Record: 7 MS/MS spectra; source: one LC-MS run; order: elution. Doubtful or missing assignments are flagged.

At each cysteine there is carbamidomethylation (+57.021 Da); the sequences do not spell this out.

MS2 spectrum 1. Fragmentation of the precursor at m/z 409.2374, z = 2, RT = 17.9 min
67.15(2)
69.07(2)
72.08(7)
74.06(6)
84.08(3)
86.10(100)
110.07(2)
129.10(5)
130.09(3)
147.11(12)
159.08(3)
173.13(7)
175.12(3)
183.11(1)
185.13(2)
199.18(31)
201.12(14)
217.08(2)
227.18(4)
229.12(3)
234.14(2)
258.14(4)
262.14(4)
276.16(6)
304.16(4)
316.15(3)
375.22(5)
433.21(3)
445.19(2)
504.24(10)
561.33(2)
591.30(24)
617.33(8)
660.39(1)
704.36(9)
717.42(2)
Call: LITDVEK
Match confidence: 0.70
Observed mass: 816.460 Da
Ion assignments: 86.10 imm(L/I) | 199.18 a2 | 591.30 y5 | 201.12 int VE-CO | 147.11 y1 | 72.08 imm(V) | 276.16 y2 | 74.06 imm(T) | 129.10 y1-H2O | 375.22 y3 | 227.18 b2 | 258.14 y2-H2O | 316.15 int TDV | 130.09 y1-NH3 | 229.12 int VE | 84.08 imm(K-NH3) | 445.19 int TDVE | 217.08 int TD

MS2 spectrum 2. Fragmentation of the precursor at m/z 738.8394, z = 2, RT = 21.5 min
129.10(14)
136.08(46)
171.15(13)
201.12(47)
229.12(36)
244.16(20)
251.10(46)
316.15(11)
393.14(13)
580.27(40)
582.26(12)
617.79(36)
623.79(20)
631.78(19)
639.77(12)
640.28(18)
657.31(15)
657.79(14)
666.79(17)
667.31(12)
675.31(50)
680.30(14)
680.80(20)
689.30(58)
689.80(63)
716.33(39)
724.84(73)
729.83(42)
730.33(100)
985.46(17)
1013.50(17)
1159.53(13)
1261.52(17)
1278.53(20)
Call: none found
Observed mass: 1475.664 Da

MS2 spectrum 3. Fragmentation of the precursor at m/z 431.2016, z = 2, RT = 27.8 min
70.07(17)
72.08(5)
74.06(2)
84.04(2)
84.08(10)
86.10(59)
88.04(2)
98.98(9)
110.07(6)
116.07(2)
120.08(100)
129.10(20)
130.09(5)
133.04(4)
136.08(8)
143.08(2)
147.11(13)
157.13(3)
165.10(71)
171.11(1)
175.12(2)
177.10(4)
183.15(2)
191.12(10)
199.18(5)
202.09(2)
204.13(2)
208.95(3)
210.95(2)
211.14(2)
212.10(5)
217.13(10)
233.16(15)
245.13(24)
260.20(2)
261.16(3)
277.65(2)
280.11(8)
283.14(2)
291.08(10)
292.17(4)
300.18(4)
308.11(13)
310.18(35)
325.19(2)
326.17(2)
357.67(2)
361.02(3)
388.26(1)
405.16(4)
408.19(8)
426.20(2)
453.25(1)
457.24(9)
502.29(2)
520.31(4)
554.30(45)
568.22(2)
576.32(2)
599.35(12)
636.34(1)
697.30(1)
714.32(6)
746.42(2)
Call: no peptide assigned
Observed mass: 860.389 Da

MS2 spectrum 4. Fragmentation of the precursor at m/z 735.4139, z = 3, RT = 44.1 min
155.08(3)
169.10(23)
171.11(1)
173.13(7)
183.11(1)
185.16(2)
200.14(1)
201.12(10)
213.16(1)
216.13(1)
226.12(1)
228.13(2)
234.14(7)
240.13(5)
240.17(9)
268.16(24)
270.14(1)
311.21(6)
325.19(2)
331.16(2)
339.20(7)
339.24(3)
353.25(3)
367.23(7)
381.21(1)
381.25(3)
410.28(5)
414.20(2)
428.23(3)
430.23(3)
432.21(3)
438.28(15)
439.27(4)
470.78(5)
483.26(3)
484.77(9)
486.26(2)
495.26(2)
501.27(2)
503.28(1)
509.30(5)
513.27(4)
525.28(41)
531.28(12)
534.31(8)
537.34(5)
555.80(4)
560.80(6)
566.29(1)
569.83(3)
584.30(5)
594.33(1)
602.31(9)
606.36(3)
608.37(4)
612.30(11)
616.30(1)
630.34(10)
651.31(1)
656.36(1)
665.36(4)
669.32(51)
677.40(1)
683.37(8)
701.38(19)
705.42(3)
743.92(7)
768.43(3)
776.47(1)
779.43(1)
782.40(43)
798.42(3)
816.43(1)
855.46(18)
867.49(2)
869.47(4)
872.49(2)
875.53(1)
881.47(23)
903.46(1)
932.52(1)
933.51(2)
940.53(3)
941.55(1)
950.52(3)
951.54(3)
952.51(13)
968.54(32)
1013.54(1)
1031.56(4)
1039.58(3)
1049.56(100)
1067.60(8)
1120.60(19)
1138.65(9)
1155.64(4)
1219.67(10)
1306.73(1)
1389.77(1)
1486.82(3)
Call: unassigned
Observed mass: 2203.220 Da

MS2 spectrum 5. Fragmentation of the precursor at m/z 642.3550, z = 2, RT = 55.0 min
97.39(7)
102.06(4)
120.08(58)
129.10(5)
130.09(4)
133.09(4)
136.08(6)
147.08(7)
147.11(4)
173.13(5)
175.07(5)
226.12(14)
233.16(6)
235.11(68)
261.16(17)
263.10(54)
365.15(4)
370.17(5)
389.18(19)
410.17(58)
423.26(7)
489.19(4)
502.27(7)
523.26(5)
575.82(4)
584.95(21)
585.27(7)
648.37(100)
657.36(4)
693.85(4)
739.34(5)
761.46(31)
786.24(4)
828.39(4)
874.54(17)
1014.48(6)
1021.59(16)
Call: unknown
Observed mass: 1282.695 Da

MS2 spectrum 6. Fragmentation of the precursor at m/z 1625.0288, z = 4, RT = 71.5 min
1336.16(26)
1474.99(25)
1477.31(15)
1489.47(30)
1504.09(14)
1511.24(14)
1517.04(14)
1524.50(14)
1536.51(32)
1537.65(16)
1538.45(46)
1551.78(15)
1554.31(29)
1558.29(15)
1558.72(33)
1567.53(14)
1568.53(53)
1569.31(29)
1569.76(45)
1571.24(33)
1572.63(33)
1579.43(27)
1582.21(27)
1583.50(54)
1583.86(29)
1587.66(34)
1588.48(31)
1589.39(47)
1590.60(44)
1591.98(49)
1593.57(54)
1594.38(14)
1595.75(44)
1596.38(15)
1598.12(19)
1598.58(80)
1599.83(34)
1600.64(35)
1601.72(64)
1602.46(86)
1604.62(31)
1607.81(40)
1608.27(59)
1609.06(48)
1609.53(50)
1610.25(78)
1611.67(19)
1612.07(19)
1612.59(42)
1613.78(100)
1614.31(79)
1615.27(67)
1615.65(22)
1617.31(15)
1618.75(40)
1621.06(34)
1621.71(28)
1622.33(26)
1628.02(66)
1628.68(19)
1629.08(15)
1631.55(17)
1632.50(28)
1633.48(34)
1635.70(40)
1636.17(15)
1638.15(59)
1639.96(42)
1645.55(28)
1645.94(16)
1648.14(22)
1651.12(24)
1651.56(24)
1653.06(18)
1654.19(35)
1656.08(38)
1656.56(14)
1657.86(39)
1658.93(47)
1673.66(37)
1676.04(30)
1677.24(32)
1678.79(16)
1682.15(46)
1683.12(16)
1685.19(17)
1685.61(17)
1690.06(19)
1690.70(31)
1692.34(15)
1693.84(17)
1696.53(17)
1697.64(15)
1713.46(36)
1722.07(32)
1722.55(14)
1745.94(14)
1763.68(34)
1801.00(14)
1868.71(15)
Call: no reliable match
Observed mass: 6496.086 Da

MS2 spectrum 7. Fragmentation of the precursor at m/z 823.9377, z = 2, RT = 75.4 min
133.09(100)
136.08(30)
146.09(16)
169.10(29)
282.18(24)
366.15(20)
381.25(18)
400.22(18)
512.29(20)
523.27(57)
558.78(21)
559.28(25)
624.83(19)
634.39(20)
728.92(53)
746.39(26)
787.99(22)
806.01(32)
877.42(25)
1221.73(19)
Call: not identified
Observed mass: 1645.861 Da

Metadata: Organism: Nezara viridula. Salivary gland proteomes of two phytophagous stink bugs, the invasive brown marmorated stink bug and the native southern green stink bug, were characterised by LC-MS/MS to compare salivary protein functions relevant to plant-insect interactions. This part of the dataset holds the southern green stink bug sample. Salivary glands from four mature females dissected, crushed and sonicated in extraction buffer; reduced, alkylated, cleaned up with a 2D Clean-Up Kit, digested in solution with trypsin; LC-MS/MS on Q Exactive Plus, positive ion mode. The sample: material: salivary glands; sex and stage: mature female; extract: soluble protein extract, trypsin digest. Digestion: trypsin. The instrument used was Q Exactive Plus.